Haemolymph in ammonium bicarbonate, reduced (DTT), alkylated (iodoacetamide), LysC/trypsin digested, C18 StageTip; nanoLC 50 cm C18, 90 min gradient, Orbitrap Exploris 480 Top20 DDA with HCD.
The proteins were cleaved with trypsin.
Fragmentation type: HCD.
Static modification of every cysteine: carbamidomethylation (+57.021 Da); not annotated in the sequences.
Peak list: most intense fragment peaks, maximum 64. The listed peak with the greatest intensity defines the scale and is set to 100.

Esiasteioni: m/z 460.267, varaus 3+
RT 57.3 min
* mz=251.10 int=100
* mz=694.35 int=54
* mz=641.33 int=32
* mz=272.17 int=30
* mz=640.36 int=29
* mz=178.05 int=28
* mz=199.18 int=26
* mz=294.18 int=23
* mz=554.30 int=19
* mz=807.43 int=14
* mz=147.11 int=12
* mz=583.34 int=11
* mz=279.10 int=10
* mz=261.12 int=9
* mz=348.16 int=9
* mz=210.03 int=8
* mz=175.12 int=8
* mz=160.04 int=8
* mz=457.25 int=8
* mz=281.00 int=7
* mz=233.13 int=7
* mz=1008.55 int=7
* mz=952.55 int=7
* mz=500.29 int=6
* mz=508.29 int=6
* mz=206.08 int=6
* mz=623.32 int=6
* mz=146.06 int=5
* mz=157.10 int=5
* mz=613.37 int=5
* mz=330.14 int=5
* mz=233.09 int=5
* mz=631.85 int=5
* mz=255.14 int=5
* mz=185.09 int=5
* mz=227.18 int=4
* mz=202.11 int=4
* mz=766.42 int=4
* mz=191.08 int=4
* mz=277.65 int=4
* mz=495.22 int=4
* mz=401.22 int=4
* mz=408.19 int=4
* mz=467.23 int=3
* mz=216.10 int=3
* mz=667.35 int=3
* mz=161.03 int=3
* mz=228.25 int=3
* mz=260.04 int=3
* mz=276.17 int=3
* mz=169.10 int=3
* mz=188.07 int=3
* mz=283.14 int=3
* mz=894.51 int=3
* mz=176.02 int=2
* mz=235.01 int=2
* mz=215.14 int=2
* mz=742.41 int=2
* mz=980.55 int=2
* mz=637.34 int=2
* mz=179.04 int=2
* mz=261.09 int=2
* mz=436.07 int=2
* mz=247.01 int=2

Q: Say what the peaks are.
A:
175.12  y1 +R
272.17  y2 +P
401.22  y3 +E
500.29  y4 +V
613.37  y5 +L
742.41  y6 +E
952.55  y8 +PL
583.34  y10++ +GR
640.36  y11++ +N
766.42  b7
255.14  y2-NH3
631.85  y11-NH3++

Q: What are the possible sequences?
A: VNGRPLELVEPR [99%]

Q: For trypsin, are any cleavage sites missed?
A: The peptide contains none.

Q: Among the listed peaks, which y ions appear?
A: y1, y2, y3, y4, y5, y6, y8, y10 and y11.

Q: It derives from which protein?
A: Small ribosomal subunit protein uS9 (LOC112468913, A0A6J1RN30, Temnothorax curvispinosus), residues 42 to 53; it is shared, with other genes numbering 1.